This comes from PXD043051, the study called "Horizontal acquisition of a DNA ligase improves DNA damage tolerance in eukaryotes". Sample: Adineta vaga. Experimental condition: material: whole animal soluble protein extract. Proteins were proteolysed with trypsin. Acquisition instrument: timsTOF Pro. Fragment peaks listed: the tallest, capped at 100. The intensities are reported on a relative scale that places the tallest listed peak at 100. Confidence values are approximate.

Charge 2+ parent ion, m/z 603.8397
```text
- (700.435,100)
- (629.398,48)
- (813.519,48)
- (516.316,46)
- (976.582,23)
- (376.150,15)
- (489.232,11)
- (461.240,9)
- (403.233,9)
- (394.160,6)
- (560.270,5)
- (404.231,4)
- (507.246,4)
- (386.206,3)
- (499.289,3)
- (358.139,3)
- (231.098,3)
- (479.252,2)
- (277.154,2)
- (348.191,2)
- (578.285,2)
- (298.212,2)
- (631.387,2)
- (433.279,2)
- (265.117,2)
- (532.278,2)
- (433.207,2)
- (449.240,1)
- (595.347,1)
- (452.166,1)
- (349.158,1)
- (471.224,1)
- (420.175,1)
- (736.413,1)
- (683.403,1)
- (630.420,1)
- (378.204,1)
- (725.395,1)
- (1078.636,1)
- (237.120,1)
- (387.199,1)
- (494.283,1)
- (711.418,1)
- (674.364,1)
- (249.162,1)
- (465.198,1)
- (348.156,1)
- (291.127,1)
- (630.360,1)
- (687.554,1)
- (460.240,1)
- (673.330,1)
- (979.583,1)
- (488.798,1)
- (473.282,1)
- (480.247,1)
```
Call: ETYLAILLDR, confident
Monoisotopic mass: 1205.6656 Da | Error: -0.6 ppm | Matched intensity: 87% | Bond coverage: 6 of 9 | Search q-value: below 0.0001 | Neutral mass: 1205.665 Da | Order taken from the database: E1-T2, L8-R10
Explained peaks:
403.233: y3
516.316: y4
629.398: y5
700.435: y6
813.519: y7
976.582: y8
488.798: y8 2+
231.098: b2
394.160: b3
507.246: b4
578.285: b5
386.206: y3-NH3
499.289: y4-NH3
683.403: y6-NH3
376.150: b3-H2O
489.232: b4-H2O
560.270: b5-H2O
479.252: a4
249.162: int YL-CO
265.117: int TY
277.154: int YL
298.212: int LAI
348.191: int YLA
378.204: int TYL
449.240: int TYLA